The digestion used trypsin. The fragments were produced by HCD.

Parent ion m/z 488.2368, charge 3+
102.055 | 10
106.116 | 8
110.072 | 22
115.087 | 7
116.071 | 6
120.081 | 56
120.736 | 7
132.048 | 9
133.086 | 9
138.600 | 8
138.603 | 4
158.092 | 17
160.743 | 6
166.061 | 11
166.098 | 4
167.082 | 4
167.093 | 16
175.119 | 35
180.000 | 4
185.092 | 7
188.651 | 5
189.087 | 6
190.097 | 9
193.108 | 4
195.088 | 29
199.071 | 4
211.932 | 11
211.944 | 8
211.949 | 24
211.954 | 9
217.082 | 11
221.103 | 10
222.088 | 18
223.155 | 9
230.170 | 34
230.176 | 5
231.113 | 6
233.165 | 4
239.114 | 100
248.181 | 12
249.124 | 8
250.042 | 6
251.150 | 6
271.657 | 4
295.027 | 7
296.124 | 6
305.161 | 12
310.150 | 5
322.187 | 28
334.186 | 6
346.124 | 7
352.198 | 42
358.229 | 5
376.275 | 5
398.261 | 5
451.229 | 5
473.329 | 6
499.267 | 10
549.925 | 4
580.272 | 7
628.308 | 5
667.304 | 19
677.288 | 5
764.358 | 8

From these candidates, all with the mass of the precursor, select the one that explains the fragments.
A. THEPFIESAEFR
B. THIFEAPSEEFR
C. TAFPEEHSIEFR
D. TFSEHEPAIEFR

Best fit: B

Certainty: 99%
Peak assignments:
175.119 → y1+
322.187 → y2+
451.229 → y3+
580.272 → y4+
667.304 → y5+
764.358 → y6+
239.114 → b2+
352.198 → b3+
499.267 → b4+
628.308 → b5+
158.092 → y1-NH3+
305.161 → y2-NH3+
221.103 → b2-H2O+
334.186 → b3-H2O+
167.082 → internal PS-H2O
185.092 → internal PS
189.087 → internal SE-CO
199.071 → internal SE-H2O
217.082 → internal SE
223.155 → internal HI-CO
251.150 → internal HI
346.124 → internal SEE
102.055 → imm. E
110.072 → imm. H
120.081 → imm. F